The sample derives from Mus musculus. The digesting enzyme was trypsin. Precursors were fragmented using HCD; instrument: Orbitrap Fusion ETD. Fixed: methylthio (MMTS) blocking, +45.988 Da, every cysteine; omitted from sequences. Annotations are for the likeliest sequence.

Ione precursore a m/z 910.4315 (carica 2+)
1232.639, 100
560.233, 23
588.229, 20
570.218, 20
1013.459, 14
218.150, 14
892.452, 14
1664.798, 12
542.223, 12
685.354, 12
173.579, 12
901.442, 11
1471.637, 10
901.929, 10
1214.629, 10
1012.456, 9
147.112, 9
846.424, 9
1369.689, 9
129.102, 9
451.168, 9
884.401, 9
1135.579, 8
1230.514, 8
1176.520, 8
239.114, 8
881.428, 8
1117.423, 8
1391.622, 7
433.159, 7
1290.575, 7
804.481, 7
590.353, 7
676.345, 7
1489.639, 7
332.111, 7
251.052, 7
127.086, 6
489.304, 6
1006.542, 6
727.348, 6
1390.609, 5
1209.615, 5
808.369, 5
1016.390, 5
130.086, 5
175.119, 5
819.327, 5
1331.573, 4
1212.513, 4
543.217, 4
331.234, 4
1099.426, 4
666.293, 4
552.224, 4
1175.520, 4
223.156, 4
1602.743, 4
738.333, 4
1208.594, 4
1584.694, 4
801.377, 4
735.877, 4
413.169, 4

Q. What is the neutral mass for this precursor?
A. Neutral mass = 2 × (m/z − 1.00728) = 1818.848 Da.

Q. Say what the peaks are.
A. 147.112 y1 +K, 218.150 y2 +A, 331.234 y3 +I, 489.304 y5 +GT, 590.353 y6 +T, 804.481 y8 +TL, 1006.542 y10 +SD, 1135.579 y11 +E, 1232.639 y12 +P, 1369.689 y13 +H, 685.354 y13^2, 735.877 y14^2 +T, 251.052 b2 +CT, 451.168 b4 +VT, 588.229 b5 +H, 1016.390 b9, 1117.423 b10 +T, 1230.514 b11 +L, 1331.573 b12 +T, 666.293 b12^2, 1489.639 b14 +GT, 1602.743 b15 +I, 129.102 y1-18, 130.086 y1-17, 1214.629 y12-18, 676.345 y13-18^2, 332.111 b3-18, 433.159 b4-18, 570.218 b5-18, 1099.426 b10-18, 1212.513 b11-18, 1471.637 b14-18, 1584.694 b15-18, 560.233 a5, 901.442 prec-18^2, 901.929 prec-17^2, 239.114 int TH

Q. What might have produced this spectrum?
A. CTVTHPESDTLTGTIAK
Estimated confidence: confident, 99%

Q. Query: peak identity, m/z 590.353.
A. For m/z 590.353, the assignment is y6: the last 6 residues (TGTIAK), charge 1+.

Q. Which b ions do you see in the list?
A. b2, b4, b5, b9, b10, b11, b12, b14 and b15.